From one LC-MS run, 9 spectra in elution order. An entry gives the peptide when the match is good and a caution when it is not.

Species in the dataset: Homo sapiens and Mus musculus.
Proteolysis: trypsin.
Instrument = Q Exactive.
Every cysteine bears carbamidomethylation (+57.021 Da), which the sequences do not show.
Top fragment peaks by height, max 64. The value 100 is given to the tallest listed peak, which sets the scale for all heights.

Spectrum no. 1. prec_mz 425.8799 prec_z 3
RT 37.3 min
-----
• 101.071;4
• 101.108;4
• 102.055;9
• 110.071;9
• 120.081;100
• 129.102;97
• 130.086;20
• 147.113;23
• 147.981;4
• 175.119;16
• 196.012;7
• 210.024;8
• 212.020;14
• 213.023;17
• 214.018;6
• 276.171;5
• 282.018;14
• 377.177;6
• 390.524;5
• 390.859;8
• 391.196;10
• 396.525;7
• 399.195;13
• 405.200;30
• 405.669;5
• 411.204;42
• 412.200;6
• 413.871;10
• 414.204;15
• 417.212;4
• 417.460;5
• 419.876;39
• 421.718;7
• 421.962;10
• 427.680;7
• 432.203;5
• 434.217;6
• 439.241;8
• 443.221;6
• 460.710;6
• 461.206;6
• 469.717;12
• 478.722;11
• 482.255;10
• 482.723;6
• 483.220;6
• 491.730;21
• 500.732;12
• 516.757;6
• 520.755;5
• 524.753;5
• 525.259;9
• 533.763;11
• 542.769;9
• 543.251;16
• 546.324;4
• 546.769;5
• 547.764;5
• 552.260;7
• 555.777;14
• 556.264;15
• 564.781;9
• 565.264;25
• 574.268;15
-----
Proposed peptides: {"FKDKATLTADK and a calcium ion in place of two protons (+37.947 Da), position not fixed by the fragments": "35%"}
Measured neutral mass: 1274.618 Da
Peak annotations: 101.11 [imm. K]; 120.08 [imm. F]; 129.10 [y1-H2O]; 130.09 [y1-NH3]; 147.11 [y1]; 276.17 [b2]; 391.20 [b3]; 419.88 [prec-H2O^3]; 434.22 [y8-H2O^2]; 443.22 [y8^2]; 491.73 [y9-H2O^2]; 500.73 [y9^2]; 555.78 [y10-H2O^2]; 556.26 [b10-H2O^2]; 564.78 [y10^2]; 565.26 [b10^2]

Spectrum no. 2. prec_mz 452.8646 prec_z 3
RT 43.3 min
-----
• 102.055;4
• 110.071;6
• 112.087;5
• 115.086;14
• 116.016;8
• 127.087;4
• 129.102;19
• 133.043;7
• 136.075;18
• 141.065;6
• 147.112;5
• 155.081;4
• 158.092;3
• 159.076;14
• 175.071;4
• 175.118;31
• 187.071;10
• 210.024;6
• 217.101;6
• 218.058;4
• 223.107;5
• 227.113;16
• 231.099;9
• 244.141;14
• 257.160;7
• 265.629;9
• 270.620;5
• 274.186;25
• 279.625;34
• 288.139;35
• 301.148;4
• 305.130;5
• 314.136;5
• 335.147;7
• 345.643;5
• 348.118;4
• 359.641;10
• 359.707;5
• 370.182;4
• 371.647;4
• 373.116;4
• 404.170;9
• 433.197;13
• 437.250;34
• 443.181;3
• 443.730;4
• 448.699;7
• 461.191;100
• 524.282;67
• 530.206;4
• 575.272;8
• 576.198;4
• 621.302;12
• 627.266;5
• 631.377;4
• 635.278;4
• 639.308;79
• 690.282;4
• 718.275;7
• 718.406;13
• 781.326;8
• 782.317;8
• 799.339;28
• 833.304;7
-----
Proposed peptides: {"SRCGPCN[+0.9840]SYVR": "99%"}
Elemental formula: C53H85N19O19S2
Calculated monoisotopic mass: 1355.5711 Da
Measured neutral mass: 1355.572 Da
Order not shown by the fragments: none
Peak annotations: 112.09 [imm. R-NH3]; 127.09 [internal GP-CO]; 133.04 [imm. C(cam)]; 136.08 [imm. Y]; 155.08 [internal GP]; 158.09 [y1-NH3]; 175.12 [y1]; 218.06 [internal CG]; 227.11 [b2-NH3]; 231.10 [b4^2]; 244.14 [b2]; 257.16 [y2-NH3]; 270.62 [b5-H2O^2]; 274.19 [y2]; 279.63 [b5^2]; 359.64 [b6^2]; 373.12 [internal PCN[+0.9840]]; 404.17 [b3]; 433.20 [a4]; 437.25 [y3]; 443.18 [b4-H2O]; 448.70 [y7^2]; 461.19 [b4]; 524.28 [y4]; 621.30 [y5-H2O]; 635.28 [y10^2]; 639.31 [y5]; 690.28 [a6]; 718.28 [b6]; 781.33 [y6-H2O]; 782.32 [y6-NH3]; 799.34 [y6]; 833.30 [b7]

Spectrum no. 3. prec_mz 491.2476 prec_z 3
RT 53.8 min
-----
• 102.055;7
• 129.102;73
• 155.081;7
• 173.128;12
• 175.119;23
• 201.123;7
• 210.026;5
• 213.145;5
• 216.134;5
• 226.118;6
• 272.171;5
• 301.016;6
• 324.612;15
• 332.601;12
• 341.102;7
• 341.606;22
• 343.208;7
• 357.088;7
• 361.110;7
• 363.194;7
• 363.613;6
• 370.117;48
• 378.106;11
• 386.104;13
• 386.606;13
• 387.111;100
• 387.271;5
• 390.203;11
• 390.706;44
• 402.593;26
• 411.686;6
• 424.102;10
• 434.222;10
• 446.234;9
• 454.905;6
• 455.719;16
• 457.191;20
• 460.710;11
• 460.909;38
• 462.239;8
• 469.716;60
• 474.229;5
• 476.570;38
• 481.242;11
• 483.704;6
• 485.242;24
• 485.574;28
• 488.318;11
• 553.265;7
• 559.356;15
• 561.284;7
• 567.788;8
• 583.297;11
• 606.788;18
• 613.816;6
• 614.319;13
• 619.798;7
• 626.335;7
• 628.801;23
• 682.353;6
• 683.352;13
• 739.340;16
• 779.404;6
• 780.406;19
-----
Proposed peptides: {"SKCEEIKATVIR + a calcium ion in place of two protons (+37.947 Da) (site open)": "40%"}
Measured neutral mass: 1470.721 Da
Peak annotations: 102.06 [imm. E]; 175.12 [y1]; 216.13 [b2]; 387.27 [y3]; 457.19 [b7^2]; 483.70 [b8-H2O^2]; 485.24 [prec-H2O^3]; 485.57 [prec-NH3^3]; 488.32 [y4]; 559.36 [y5]; 619.80 [y10-H2O^2]; 628.80 [y10^2]

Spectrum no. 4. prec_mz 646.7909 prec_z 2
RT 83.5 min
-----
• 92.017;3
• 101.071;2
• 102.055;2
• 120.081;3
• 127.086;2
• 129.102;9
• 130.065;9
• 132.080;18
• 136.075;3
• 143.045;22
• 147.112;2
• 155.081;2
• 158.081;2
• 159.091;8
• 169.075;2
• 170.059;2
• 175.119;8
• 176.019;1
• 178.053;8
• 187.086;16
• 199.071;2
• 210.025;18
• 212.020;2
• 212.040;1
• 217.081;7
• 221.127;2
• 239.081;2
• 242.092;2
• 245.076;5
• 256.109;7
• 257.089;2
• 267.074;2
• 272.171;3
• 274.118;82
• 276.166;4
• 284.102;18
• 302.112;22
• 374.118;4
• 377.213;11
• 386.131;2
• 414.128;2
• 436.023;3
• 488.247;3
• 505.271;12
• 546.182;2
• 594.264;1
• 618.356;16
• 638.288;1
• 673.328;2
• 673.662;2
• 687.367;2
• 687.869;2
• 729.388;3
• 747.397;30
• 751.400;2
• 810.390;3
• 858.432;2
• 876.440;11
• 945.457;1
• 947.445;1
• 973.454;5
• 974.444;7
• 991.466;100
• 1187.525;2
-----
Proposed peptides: {"DWN[+0.9840]EELQTTR": "99%"}
Elemental formula: C54H81N15O22
Calculated monoisotopic mass: 1291.5681 Da
Measured neutral mass: 1291.567 Da
Order not shown by the fragments: D1-W2
Peak annotations: 101.07 [imm. Q]; 102.06 [imm. E]; 159.09 [imm. W]; 175.12 [y1]; 217.08 [internal N[+0.9840]E-CO]; 245.08 [internal N[+0.9840]E]; 274.12 [a2]; 276.17 [y2]; 284.10 [b2-H2O]; 302.11 [b2]; 374.12 [internal N[+0.9840]EE]; 377.21 [y3]; 488.25 [y4-NH3]; 505.27 [y4]; 546.18 [b4]; 618.36 [y5]; 729.39 [y6-H2O]; 747.40 [y6]; 858.43 [y7-H2O]; 876.44 [y7]; 973.45 [y8-H2O]; 974.44 [y8-NH3]; 991.47 [y8]

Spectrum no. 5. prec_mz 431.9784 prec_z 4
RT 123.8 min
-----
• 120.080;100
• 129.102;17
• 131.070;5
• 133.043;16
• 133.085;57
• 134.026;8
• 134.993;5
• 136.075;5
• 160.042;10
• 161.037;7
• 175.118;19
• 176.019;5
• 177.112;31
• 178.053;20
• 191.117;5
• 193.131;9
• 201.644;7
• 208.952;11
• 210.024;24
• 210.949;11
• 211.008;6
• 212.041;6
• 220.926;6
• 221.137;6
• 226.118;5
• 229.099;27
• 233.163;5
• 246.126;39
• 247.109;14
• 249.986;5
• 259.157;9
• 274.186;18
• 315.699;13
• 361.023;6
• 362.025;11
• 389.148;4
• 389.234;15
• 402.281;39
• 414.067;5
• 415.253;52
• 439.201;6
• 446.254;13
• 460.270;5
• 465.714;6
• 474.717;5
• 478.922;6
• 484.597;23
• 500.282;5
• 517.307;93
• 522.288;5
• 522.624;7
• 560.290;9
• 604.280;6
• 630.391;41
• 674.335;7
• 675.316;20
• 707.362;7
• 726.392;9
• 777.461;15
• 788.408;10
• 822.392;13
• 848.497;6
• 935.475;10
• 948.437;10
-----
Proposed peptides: {"CLN[+0.9840]NRFAAFIDKVR": "75%", "CLNN[+0.9840]RFAAFIDKVR": "20%"}
Measured neutral mass: 1723.884 Da
Peak annotations under the best match: 120.08 [imm. F]; 133.04 [a1]; 175.12 [y1]; 193.13 [y3-NH3^2]; 201.64 [y3^2]; 246.13 [a2]; 259.16 [y4^2]; 274.19 [y2]; 315.70 [y5^2]; 389.15 [b3]; 389.23 [y6^2]; 402.28 [y3]; 439.20 [b7^2]; 446.25 [y11^3]; 460.27 [y8^2]; 465.71 [b8-H2O^2]; 474.72 [b8^2]; 484.60 [y12^3]; 500.28 [y4-NH3]; 517.31 [y4]; 522.29 [y13^3]; 522.62 [y13^3 isotope]; 630.39 [y5]; 726.39 [y12^2]; 777.46 [y6]; 848.50 [y7]; 948.44 [b8]

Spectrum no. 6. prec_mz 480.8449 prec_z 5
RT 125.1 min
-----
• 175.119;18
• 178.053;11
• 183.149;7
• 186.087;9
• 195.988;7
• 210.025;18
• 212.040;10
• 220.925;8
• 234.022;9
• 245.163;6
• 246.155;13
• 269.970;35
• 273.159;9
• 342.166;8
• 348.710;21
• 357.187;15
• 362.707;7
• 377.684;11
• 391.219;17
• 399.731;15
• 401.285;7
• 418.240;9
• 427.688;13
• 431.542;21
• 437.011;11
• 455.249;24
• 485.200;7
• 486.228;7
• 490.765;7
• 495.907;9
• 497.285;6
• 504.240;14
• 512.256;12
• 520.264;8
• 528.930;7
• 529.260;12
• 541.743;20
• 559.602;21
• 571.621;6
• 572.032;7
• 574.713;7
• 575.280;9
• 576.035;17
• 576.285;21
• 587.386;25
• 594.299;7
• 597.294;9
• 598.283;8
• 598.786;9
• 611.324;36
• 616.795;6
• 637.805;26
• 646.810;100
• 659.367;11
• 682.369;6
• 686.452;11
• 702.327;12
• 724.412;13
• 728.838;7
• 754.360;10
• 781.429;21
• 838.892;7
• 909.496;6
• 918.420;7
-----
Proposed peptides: {"VGRPSNIGQAQPIIDQLAEEAR with a calcium ion in place of two protons (+37.947 Da); the site is not settled": "90%"}
Measured neutral mass: 2399.188 Da
Peak annotations: 175.12 [y1]; 186.09 [internal GQ]; 246.16 [y2]; 357.19 [y3-H2O]; 362.71 [b7^2]; 391.22 [b8^2]; 455.25 [b9^2]; 485.20 [y8^2]; 486.23 [y4-H2O]; 490.77 [b10^2]; 497.29 [b5]; 504.24 [y4]; 541.74 [y9^2]; 575.28 [y5]; 594.30 [b6-NH3]; 597.29 [internal PSNIGQ]; 598.28 [y10^2]; 598.79 [y10^2 isotope]; 611.32 [b6]; 637.81 [y11-H2O^2]; 646.81 [y11^2]; 702.33 [y12-NH3^2]; 724.41 [b7]; 781.43 [b8]; 838.89 [y15^2]; 909.50 [b9]

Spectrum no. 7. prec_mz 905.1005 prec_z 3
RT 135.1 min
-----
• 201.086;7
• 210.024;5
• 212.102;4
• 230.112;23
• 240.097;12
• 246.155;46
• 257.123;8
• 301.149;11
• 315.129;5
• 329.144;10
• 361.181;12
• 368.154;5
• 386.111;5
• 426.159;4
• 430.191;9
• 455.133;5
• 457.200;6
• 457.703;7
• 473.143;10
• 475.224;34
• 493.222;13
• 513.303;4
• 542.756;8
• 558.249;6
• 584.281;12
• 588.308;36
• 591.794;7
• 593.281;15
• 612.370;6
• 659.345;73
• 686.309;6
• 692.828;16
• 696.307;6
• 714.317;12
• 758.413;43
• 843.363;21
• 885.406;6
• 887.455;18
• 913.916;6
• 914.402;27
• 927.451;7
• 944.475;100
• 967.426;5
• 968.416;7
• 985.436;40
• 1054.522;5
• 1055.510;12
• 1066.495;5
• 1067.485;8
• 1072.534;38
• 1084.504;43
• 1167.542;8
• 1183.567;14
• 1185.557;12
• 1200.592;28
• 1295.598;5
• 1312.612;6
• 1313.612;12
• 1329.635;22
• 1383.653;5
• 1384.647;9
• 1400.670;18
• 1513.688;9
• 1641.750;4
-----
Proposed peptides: {"CQN[-17.0265]SKLEAAVTQAEQQGEVALNDAR": "55%", "CQ[-17.0265]NSKLEAAVTQAEQQGEVALNDAR": "20%"}
Measured neutral mass: 2712.280 Da
Peak annotations under the best match: 201.09 [internal EA]; 212.10 [internal TQ-H2O]; 230.11 [internal TQ]; 246.16 [y2]; 257.12 [internal QQ]; 301.15 [internal TQA]; 315.13 [internal QGE]; 329.14 [internal QAE]; 361.18 [y3]; 386.11 [b3]; 430.19 [internal TQAE]; 455.13 [b4-H2O]; 457.20 [internal QAEQ]; 457.70 [b8^2]; 473.14 [b4]; 475.22 [y4]; 493.22 [b9^2]; 542.76 [b10^2]; 584.28 [b11-H2O^2]; 588.31 [y5]; 591.79 [y11-H2O^2]; 593.28 [b11^2]; 659.35 [y6]; 692.83 [b13^2]; 696.31 [b6-H2O]; 714.32 [b6]; 758.41 [y7]; 843.36 [b7]; 885.41 [b16^2]; 887.46 [y8]; 913.92 [b17^2]; 914.40 [b8]; 927.45 [y9-NH3]; 944.48 [y9]; 967.43 [b9-H2O]; 968.42 [b9-NH3]; 985.44 [b9]; 1054.52 [y10-H2O]; 1055.51 [y10-NH3]; 1066.50 [b10-H2O]; 1067.49 [b10-NH3]; 1072.53 [y10]; 1084.50 [b10]; 1167.54 [b11-H2O]; 1183.57 [y11-NH3]; 1185.56 [b11]; 1200.59 [y11]; 1295.60 [b12-H2O]; 1312.61 [y12-NH3]; 1313.61 [b12]; 1329.64 [y12]; 1383.65 [y13-NH3]; 1384.65 [b13]; 1400.67 [y13]; 1513.69 [b14]; 1641.75 [b15]

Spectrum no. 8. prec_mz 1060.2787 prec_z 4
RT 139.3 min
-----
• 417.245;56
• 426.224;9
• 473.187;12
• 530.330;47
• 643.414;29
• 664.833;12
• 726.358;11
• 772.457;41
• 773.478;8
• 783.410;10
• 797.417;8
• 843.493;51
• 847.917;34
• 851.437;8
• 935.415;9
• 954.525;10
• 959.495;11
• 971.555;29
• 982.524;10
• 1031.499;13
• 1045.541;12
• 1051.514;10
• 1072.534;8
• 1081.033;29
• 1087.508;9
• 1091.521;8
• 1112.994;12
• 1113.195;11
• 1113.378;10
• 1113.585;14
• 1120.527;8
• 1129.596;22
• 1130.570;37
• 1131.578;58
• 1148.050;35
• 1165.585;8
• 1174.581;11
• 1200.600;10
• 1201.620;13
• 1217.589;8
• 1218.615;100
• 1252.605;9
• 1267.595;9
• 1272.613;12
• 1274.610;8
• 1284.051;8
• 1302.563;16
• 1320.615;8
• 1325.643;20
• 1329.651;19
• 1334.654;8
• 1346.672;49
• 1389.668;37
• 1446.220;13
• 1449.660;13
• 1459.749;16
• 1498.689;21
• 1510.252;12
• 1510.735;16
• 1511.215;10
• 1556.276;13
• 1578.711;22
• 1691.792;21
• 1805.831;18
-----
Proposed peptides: {"DVEEWYIRQTEELNKQVVSSSEQLQSCQAEIIELR at M+1": "99%"}
Elemental formula: C181H290N50O65S
Calculated monoisotopic mass: 4236.0645 Da
Measured neutral mass: 4237.086 Da (M+1 peak)
Order not shown by the fragments: D1-E4, W5-I7, Q9-T10, K15-Q16, S21-E22, E33-R35
Peak annotations: 417.25 [y3]; 473.19 [b4]; 530.33 [y4]; 643.41 [y5]; 664.83 [y11-H2O^2]; 772.46 [y6]; 843.49 [y7]; 935.42 [b7]; 954.53 [y8-NH3]; 971.56 [y8]; 1031.50 [b16^2]; 1081.03 [b17^2]; 1091.52 [b8]; 1113.59 [y9-H2O]; 1130.57 [b18^2]; 1131.58 [y9]; 1200.60 [y10-H2O]; 1217.59 [b20^2]; 1218.62 [y10]; 1252.61 [b21-NH3^2]; 1320.62 [b10]; 1325.64 [b22^2]; 1329.65 [y11-NH3]; 1346.67 [y11]; 1389.67 [b23^2]; 1446.22 [b24^2]; 1449.66 [b11]; 1459.75 [y12]; 1510.25 [b25^2]; 1578.71 [b12]; 1691.79 [b13]; 1805.83 [b14]

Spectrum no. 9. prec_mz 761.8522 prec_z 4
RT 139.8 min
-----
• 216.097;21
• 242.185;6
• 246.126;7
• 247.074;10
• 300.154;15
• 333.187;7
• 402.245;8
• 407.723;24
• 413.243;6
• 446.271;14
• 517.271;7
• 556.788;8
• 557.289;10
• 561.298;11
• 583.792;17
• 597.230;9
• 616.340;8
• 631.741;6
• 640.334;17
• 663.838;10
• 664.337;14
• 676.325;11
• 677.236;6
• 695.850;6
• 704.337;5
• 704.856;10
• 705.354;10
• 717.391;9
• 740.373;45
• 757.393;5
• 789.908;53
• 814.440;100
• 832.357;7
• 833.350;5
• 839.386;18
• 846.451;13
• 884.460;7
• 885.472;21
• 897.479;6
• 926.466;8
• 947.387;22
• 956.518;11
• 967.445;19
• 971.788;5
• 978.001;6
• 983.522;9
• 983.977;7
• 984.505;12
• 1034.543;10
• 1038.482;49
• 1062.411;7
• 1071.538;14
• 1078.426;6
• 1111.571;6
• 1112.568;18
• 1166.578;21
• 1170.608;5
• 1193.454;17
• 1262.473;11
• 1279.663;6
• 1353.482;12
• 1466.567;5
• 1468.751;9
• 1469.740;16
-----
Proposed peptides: {"MDNSRDLN[+0.9840]MDCIVAEIKAQYDDIASR": "60%", "MDN[+0.9840]SRDLNMDCIVAEIKAQYDDIASR": "35%"}
Measured neutral mass: 3043.380 Da
Peak annotations under the best match: 242.19 [internal IK]; 247.07 [b2]; 300.15 [internal VAE]; 333.19 [y3]; 446.27 [y4]; 561.30 [y5]; 583.79 [y10^2]; 597.23 [b10^2]; 640.33 [y11^2]; 676.33 [y6]; 695.85 [y12-H2O^2]; 704.86 [y12^2]; 705.35 [y12^2 isotope]; 740.37 [y13^2]; 789.91 [y14^2]; 832.36 [b7]; 839.39 [y7]; 846.45 [y15^2]; 926.47 [y16^2]; 947.39 [b8]; 967.45 [y8]; 971.79 [y25^3]; 983.98 [y17^2]; 1038.48 [y9]; 1078.43 [b9]; 1166.58 [y10]; 1193.45 [b10]; 1279.66 [y11]; 1353.48 [b11]; 1466.57 [b12]